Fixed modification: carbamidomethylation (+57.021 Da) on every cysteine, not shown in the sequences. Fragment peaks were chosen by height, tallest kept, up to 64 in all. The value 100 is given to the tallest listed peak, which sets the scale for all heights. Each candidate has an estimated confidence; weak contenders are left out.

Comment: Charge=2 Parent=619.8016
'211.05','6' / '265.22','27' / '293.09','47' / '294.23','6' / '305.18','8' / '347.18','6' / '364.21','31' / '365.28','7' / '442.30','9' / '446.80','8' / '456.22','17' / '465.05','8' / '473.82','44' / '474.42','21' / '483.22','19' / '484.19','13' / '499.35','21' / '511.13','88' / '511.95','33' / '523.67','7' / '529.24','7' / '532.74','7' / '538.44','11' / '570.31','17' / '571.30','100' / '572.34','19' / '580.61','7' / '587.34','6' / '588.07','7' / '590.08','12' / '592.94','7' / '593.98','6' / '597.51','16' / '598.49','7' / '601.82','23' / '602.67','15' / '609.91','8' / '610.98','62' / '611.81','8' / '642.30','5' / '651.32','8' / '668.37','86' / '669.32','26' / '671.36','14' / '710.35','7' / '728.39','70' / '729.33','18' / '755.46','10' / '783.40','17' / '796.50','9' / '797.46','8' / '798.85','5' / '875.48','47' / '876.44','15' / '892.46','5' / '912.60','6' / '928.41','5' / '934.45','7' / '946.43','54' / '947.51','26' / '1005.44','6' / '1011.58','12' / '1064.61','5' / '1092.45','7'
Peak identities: 305.18 (y3 +ASK), 442.30 (y4 +H), 499.35 (y5 +G), 570.31 (y6 +A), 671.36 (y7 +T), 728.39 (y8 +G), 875.48 (y9 +F), 946.43 (y10 +A), 473.82 (y10 2+), 538.44 (y11 2+ +E), 293.09 (b2 +YE), 364.21 (b3 +A), 511.13 (b4 +F), 669.32 (b6 +GT), 934.45 (b9 +AGH), 1005.44 (b10 +A), 1092.45 (b11 +S), 710.35 (y8-H2O), 928.41 (y10-H2O), 529.24 (y11-H2O 2+), 347.18 (b3-NH3), 651.32 (b6-H2O), 265.22 (a2), 483.22 (a4), 610.98 (parent-H2O 2+), 365.28 (b3 isotope), 511.95 (b4 isotope), 729.33 (y8 isotope), 876.44 (y9 isotope), 947.51 (y10 isotope)
Likeliest peptide: YEAFGTAGHASK
Reliability: 99%
Modifications: none | Cleavages seen: 11 of 11 | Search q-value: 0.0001 | Observed mass: 1237.589 Da | Stretches of unproven order: none

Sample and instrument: The sample: organism: Azotobacter chroococcum; strain: NCIMB 8003; material: cells. Proteins were cut into peptides with trypsin. Acquisition details: instrument Orbitrap Fusion, fragmentation CID. Fragment tolerance: 0.5 m/z.